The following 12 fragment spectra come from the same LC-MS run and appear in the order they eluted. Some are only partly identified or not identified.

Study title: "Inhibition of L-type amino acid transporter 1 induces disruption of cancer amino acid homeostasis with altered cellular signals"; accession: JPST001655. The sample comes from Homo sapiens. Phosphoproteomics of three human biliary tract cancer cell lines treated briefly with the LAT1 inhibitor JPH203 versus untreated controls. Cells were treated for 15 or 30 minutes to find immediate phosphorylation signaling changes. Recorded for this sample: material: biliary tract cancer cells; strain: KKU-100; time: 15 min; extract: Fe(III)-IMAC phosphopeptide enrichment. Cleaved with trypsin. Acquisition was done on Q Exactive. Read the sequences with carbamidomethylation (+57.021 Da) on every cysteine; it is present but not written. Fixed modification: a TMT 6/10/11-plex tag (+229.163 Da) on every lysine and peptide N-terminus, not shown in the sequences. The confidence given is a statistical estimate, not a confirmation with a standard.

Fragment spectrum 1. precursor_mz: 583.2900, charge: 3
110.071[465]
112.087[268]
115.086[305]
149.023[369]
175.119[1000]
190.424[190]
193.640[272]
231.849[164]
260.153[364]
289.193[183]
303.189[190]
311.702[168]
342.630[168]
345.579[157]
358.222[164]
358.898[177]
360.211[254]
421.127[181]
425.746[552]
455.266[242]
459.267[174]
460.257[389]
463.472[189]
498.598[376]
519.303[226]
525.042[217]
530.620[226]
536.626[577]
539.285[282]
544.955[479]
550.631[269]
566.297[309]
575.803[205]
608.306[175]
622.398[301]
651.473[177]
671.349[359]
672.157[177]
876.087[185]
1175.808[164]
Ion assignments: 175.119 y1, 519.303 y4, 260.153 y4++, 193.640 b1++, 622.398 b3, 311.702 b3++, 425.746 b5++, 303.189 b3-NH3++, 360.211 b4-NH3++, 460.257 b6-H3PO4++, 566.297 b8-H3PO4++, 550.631 p-H3PO4+++, 110.071 immonium H, 112.087 immonium R-NH3
Sequence: RVHNNS(ph)PDTSRR - confident, 99%
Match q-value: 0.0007

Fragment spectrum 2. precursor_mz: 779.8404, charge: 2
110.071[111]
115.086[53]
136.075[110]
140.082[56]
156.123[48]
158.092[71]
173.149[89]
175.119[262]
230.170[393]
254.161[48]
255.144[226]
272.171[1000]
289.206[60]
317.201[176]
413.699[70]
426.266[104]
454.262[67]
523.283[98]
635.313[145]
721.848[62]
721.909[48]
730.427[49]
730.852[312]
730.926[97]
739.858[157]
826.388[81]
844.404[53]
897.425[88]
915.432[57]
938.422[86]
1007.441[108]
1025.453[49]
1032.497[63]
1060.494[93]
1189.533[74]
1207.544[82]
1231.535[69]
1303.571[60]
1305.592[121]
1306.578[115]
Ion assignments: 175.119 y1, 272.171 y2, 635.313 y5, 938.422 y8, 317.201 b1, 454.262 b2, 158.092 y1-NH3, 254.161 y2-H2O, 255.144 y2-NH3, 1007.441 y9-H3PO4, 523.283 b3-H3PO4, 826.388 b6-H3PO4, 413.699 b6-H3PO4++, 897.425 b7-H3PO4, 1060.494 b8-H3PO4, 1189.533 b9-H3PO4, 289.206 a1, 426.266 a2, 730.852 p-H3PO4++, 110.071 immonium H, 136.075 immonium Y, 230.170 whole tag
Sequence: SHS(ph)SSEAYEPR - probable, 95%
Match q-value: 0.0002

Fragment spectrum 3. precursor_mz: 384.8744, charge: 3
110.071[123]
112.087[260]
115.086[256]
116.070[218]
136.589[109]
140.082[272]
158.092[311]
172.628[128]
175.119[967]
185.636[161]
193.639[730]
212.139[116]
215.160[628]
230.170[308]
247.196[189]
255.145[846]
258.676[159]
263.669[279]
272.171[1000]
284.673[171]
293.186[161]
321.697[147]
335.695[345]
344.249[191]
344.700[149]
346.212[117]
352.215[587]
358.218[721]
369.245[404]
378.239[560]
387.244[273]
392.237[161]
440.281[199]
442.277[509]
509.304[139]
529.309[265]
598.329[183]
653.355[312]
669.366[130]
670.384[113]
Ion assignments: 175.119 y1, 272.171 y2, 136.589 y2++, 442.277 y4, 529.309 y5, 193.639 b1++, 158.092 y1-NH3, 255.145 y2-NH3, 598.329 y6-H3PO4, 669.366 y7-H3PO4, 440.281 b2-NH3, 263.669 b3-H3PO4++, 670.384 b5-H3PO4, 335.695 b5-H3PO4++, 392.237 b6-H3PO4++, 352.215 p-H3PO4+++, 112.087 immonium R-NH3, 230.170 whole tag
Sequence: RAS(ph)SGLPR - confident, 98%
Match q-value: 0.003

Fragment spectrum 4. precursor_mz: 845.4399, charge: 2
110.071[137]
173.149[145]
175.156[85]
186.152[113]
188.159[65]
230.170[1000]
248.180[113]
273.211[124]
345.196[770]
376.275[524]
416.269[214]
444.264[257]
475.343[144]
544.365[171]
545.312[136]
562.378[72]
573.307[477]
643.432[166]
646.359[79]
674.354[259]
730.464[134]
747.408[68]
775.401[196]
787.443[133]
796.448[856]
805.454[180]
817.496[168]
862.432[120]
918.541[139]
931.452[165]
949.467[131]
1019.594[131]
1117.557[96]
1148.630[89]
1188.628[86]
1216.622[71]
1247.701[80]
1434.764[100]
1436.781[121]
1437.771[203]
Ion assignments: 376.275 y1, 475.343 y2, 1117.557 y8, 345.196 b1, 444.264 b2, 573.307 b3, 674.354 b4, 775.401 b5, 862.432 b6, 949.467 b7, 544.365 y3-H3PO4, 643.432 y4-H3PO4, 730.464 y5-H3PO4, 817.496 y6-H3PO4, 918.541 y7-H3PO4, 1019.594 y8-H3PO4, 1148.630 y9-H3PO4, 1247.701 y10-H3PO4, 931.452 b7-H2O, 1216.622 b10-H3PO4, 416.269 a2, 545.312 a3, 646.359 a4, 747.408 a5, 796.448 p-H3PO4++, 230.170 whole tag
Sequence: DVETTSSVS(ph)VK - confident, 98%
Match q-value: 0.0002

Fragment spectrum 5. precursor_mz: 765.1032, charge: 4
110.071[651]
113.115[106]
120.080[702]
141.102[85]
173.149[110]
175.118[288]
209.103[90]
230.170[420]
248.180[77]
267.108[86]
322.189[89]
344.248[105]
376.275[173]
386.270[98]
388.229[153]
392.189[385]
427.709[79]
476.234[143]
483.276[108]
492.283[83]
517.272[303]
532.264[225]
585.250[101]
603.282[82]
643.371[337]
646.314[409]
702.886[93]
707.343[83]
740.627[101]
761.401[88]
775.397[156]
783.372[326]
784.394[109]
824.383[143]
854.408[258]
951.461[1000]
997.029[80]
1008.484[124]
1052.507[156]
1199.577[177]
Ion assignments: 175.118 y1, 388.229 y3, 517.272 y4, 646.314 y5, 783.372 y6, 392.189 y6++, 854.408 y7, 427.709 y7++, 951.461 y8, 476.234 y8++, 1052.507 y9, 1199.577 y10, 386.270 b1, 643.371 b4-H3PO4, 322.189 b4-H3PO4++, 532.264 b7-H3PO4++, 824.383 b13-H3PO4++, 209.103 internal AH, 267.108 internal HE, 585.250 internal PPSSSE, 110.071 immonium H, 120.080 immonium F, 230.170 whole tag
Sequence: RTSS(ph)PRS(ph)PPSSSEIFTPAHEENVR - possible, 60% or RT(ph)SSPRS(ph)PPSSSEIFTPAHEENVR - unlikely, 10% or RTS(ph)SPRS(ph)PPSSSEIFTPAHEENVR - unlikely, 10%
Too few site-determining ions to place the modification firmly.

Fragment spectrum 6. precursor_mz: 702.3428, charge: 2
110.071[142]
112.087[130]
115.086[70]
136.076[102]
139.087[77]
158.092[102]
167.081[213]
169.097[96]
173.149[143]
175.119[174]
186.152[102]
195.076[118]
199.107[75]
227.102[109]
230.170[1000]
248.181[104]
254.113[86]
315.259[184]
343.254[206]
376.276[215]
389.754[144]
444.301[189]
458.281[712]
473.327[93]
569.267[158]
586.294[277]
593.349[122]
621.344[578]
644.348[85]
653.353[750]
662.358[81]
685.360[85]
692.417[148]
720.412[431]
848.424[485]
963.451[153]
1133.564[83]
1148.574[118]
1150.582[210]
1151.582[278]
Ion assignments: 175.119 y1, 343.254 b1, 458.281 b2, 621.344 b3, 720.412 b4, 158.092 y1-NH3, 586.294 y6-H3PO4, 685.360 y7-H3PO4, 848.424 y8-H3PO4, 963.451 y9-H3PO4, 315.259 a1, 593.349 a3, 692.417 a4, 653.353 p-H3PO4++, 112.087 immonium R-NH3, 136.076 immonium Y, 230.170 whole tag
Sequence: LDYVPSS(ph)ASR - possible, 50% or LDYVPS(ph)SASR - possible, 45%
Too few site-determining ions to place the modification firmly.

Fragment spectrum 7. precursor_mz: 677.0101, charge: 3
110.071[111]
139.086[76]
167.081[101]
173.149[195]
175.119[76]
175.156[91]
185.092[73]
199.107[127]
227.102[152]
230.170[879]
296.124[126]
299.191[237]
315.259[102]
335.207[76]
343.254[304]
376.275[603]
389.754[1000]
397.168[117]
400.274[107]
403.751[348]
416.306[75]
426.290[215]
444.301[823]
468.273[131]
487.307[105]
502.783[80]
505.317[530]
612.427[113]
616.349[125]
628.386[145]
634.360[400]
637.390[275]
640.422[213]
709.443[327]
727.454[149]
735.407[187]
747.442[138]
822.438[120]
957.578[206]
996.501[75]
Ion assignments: 376.275 y1, 505.317 y2, 634.360 y3, 735.407 y4, 822.438 y5, 996.501 y7, 343.254 b1, 444.301 b2, 640.422 b4, 487.307 y2-H2O, 616.349 y3-H2O, 426.290 b2-H2O, 709.443 b5-H3PO4, 315.259 a1, 416.306 a2, 612.427 a4, 199.107 internal TP, 227.102 internal PE, 230.170 whole tag
Sequence: LTPVS(ph)PESSSTEEK - probable, 95%

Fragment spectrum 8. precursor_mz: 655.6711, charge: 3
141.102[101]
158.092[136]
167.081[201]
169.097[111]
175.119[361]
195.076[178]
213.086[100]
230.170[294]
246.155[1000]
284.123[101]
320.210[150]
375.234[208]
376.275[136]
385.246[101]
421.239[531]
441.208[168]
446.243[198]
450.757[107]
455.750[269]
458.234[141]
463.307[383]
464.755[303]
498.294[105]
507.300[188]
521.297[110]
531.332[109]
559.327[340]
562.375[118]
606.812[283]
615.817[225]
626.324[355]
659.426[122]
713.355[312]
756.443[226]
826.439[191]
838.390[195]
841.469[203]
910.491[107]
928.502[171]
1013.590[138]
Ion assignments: 175.119 y1, 246.155 y2, 458.234 y4, 626.324 y6, 713.355 y7, 826.439 y8, 158.092 y1-NH3, 441.208 y4-NH3, 320.210 b4-H3PO4++, 841.469 b6-H3PO4, 421.239 b6-H3PO4++, 928.502 b7-H3PO4, 464.755 b7-H3PO4++, 521.297 b8-H3PO4++, 141.102 internal PA-CO, 169.097 internal PA, 213.086 internal PD, 284.123 internal APD, 230.170 whole tag
Sequence: RALS(ph)SDSILSPAPDAR - probable, 90% or RALSS(ph)DSILSPAPDAR - unlikely, 10%
Too few site-determining ions to place the modification firmly.

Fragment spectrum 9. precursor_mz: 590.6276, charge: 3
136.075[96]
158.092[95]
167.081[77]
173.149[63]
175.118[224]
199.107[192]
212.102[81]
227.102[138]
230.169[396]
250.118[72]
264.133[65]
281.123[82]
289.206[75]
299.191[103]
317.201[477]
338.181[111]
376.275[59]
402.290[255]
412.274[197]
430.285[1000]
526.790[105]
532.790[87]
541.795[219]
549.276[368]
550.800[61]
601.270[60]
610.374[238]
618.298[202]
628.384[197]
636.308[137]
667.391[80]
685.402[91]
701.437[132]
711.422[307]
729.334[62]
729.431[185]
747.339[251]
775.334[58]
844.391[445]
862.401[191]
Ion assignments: 175.118 y1, 338.181 y2, 549.276 y4, 317.201 b1, 430.285 b2, 628.384 b4, 729.431 b5, 158.092 y1-NH3, 618.298 y5-H3PO4, 747.339 y6-H3PO4, 844.391 y7-H3PO4, 412.274 b2-H2O, 610.374 b4-H2O, 711.422 b5-H2O, 289.206 a1, 402.290 a2, 701.437 a5, 199.107 internal PT, 212.102 internal PN, 227.102 internal PE, 136.075 immonium Y, 230.169 whole tag
Sequence: SLPTTVPES(ph)PNYR - probable, 95%

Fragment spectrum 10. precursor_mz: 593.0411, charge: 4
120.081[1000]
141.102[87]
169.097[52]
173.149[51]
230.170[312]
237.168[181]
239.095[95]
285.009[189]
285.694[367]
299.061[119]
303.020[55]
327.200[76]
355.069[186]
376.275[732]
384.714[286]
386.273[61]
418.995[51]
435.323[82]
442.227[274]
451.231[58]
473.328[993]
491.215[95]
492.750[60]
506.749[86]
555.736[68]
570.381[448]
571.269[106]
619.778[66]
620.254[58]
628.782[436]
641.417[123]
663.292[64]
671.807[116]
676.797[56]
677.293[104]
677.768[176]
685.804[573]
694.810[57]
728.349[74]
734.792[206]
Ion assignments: 376.275 y1, 473.328 y2, 237.168 y2++, 570.381 y3, 285.694 y3++, 641.417 y4, 386.273 b1, 491.215 b6++, 555.736 b7++, 620.254 b8++, 677.768 b9++, 734.792 b10++, 327.200 b4-H3PO4++, 384.714 b5-H3PO4++, 442.227 b6-H3PO4++, 506.749 b7-H3PO4++, 571.269 b8-H3PO4++, 628.782 b9-H3PO4++, 685.804 b10-H3PO4++, 141.102 internal AP-CO, 169.097 internal AP, 120.081 immonium F, 230.170 whole tag
Sequence: RT(ph)PSDDEEDNLFAPPK - possible, 55% or RTPS(ph)DDEEDNLFAPPK - possible, 40%
Too few site-determining ions to place the modification firmly.

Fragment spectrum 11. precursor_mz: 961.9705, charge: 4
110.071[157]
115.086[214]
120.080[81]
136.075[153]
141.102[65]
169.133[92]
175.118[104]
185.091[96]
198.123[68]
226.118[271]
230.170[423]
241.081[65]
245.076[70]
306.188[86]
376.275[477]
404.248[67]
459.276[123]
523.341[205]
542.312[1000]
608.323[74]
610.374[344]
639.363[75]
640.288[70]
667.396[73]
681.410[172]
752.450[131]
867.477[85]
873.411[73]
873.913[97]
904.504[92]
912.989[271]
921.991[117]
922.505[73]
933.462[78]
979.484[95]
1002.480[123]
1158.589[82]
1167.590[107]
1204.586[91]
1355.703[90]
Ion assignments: 376.275 y1, 523.341 y2, 610.374 y3, 681.410 y4, 752.450 y5, 867.477 y6, 1355.703 y10, 459.276 b2, 640.288 b3, 933.462 b6, 979.484 y7-NH3, 1167.590 y19-H3PO4++, 542.312 b3-H3PO4, 639.363 b4-H3PO4, 1002.480 b7-H2O, 185.091 internal SP, 198.123 internal PQ-CO, 226.118 internal PQ, 245.076 internal ED, 120.080 immonium F, 136.075 immonium Y, 230.170 whole tag
Sequence: TQT(ph)PPVSPAPQPTEERLPSS(ph)PVYEDAASFK - possible, 55% or TQT(ph)PPVSPAPQPTEERLPS(ph)SPVYEDAASFK - unlikely, 15% or TQT(ph)PPVS(ph)PAPQPTEERLPSSPVYEDAASFK - unlikely, 10% or TQT(ph)PPVSPAPQPT(ph)EERLPSSPVYEDAASFK - unlikely, 10%
Too few site-determining ions to place the modification firmly.

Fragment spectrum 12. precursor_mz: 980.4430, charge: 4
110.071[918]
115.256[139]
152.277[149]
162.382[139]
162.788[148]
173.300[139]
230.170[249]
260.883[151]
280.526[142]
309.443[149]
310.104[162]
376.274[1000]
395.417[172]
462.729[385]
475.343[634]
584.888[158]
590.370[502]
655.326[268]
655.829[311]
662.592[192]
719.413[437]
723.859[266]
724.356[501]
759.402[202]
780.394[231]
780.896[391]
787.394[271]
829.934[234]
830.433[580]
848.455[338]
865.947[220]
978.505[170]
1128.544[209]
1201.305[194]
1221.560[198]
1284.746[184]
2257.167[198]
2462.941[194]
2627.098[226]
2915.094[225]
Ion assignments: 376.274 y1, 475.343 y2, 590.370 y3, 719.413 y4, 848.455 y5, 1221.560 y8, 787.394 b6, 462.729 b7++, 655.326 b11++, 723.859 b12++, 780.394 b13++, 829.934 b14++, 1128.544 b20-NH3++, 759.402 a6, 110.071 immonium H, 230.170 whole tag, 655.829 b11++ isotope, 780.896 b13++ isotope
Sequence: CGSGPVHISGQHLVAVEEDAES(ph)EDEEEEDVK - probable, 90%
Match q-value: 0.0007